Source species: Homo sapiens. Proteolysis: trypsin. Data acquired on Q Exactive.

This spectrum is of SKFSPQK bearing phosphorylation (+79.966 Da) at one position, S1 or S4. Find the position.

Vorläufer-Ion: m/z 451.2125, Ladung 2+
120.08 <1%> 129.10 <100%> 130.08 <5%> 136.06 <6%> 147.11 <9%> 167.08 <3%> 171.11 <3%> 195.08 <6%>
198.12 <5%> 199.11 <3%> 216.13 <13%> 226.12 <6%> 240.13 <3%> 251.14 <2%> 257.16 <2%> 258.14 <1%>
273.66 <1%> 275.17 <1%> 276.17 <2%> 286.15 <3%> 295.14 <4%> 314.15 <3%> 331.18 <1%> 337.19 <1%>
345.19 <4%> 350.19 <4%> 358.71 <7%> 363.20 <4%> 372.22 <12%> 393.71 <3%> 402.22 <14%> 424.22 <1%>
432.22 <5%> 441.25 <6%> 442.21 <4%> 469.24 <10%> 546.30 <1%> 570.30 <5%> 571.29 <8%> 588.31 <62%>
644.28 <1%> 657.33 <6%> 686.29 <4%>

Supporting ion data: b2 at 216.13, b3 at 363.20 and y5 at 686.29. Fit: S4, not S1. The site is S4, and the peptide is written SKFS[+79.9663]PQK.

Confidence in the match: firm
Fragment annotation:
120.08  imm F
129.10  y1-H2O
147.11  y1
198.12  b2-H2O
199.11  b2-NH3
216.13  b2
226.12  PQ internal
257.16  y2-H2O
275.17  y2
276.17  KF internal
345.19  b3-H2O
358.71  y6-H3PO4++
363.20  b3
372.22  y3
402.22  prec-H3PO4++
432.22  b4-H3PO4
441.25  y4-H3PO4
442.21  prec-H2O++
588.31  y5-H3PO4
657.33  b6-H3PO4
686.29  y5